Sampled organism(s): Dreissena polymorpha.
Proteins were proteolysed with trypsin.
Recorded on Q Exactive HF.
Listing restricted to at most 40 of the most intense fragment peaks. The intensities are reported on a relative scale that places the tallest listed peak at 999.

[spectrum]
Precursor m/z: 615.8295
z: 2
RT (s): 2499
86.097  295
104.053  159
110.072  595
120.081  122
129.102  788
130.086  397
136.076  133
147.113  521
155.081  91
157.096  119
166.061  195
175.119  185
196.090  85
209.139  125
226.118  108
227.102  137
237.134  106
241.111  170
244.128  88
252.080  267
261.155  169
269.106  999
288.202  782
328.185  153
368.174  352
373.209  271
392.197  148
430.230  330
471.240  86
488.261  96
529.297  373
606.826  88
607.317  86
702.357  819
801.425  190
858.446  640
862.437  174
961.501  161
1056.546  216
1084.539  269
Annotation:
immonium F	120.081
y(1)-H2O	129.102
y(1)-NH3	130.086
y(1)	147.113
a(2)	157.096
y(3)	373.209
y(4)	430.230
b(4)-NH3	471.240
b(4)	488.261
y(5)	529.297
prec-H2O^2	606.826
prec-NH3^2	607.317
b(6)	702.357
b(7)	801.425
b(8)	858.446
a(10)	1056.546
b(10)	1084.539
Peptide matches:
#1 SPFRVDVGPEK	0.99
PTMs: none | Chemical formula: C55H87N15O17 | Theoretical neutral mass: 1229.6404 Da | Mass error: +3.3 ppm | Intensity explained: 49% | Source protein: Uncharacterized protein (DPMN_118122, A0A9D4JN80) | Location: 341-351 | Taxon: Dreissena polymorpha | Observed mass: 1229.644 Da | Order not fixed by the main ion series: S1-R4, V5-D6, P9-E10
Probable co-eluting peptide: MHVVEIEMNK, charge 2, m/z 615.31; its peaks: y(2) 261.155, b(2) 269.106, b(3) 368.174, y(3) 392.197, y(7) 862.437, y(8) 961.501